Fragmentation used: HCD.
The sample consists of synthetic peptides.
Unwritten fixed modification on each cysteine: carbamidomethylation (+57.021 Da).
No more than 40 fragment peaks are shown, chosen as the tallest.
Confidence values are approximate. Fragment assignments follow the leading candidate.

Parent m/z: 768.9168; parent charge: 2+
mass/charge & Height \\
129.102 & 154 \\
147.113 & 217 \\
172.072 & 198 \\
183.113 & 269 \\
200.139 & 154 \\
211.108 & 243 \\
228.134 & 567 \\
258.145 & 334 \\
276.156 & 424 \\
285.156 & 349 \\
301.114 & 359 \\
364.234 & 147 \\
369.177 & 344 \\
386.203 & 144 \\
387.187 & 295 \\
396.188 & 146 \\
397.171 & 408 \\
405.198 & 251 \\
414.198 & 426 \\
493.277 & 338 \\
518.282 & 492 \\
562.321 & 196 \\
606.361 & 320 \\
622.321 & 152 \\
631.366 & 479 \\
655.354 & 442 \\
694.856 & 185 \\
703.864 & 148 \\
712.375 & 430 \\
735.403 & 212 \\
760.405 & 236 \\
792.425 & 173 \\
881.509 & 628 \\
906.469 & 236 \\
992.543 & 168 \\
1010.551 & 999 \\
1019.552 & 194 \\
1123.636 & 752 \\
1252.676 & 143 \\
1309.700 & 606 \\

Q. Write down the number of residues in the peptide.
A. 13 residues in total.

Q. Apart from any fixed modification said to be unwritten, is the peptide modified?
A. None to report.

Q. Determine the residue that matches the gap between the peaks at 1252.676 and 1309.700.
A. They sit 57.024 apart, and that matches glycine (G) (residue mass 57.021).

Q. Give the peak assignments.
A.
147.113 → y(1)
276.156 → y(2)
405.198 → y(3)
518.282 → y(4)
631.366 → y(5)
881.509 → y(7)
1010.551 → y(8)
1123.636 → y(9)
562.321 → y(9) 2+
1252.676 → y(10)
1309.700 → y(11)
655.354 → y(11) 2+
712.375 → y(12) 2+
228.134 → b(2)
285.156 → b(3)
414.198 → b(4)
906.469 → b(8)
1019.552 → b(9)
129.102 → y(1)-H2O
258.145 → y(2)-H2O
387.187 → y(3)-H2O
992.543 → y(8)-H2O
703.864 → y(12)-NH3 2+
211.108 → b(2)-NH3
396.188 → b(4)-H2O
397.171 → b(4)-NH3
200.139 → a(2)
386.203 → a(4)
760.405 → p-NH3 2+
172.072 → internal NG
301.114 → internal NGE
364.234 → internal IHL
493.277 → internal IEIH

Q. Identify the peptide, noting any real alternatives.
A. LNGEIEIHLLEEK
Chance of being right: 99%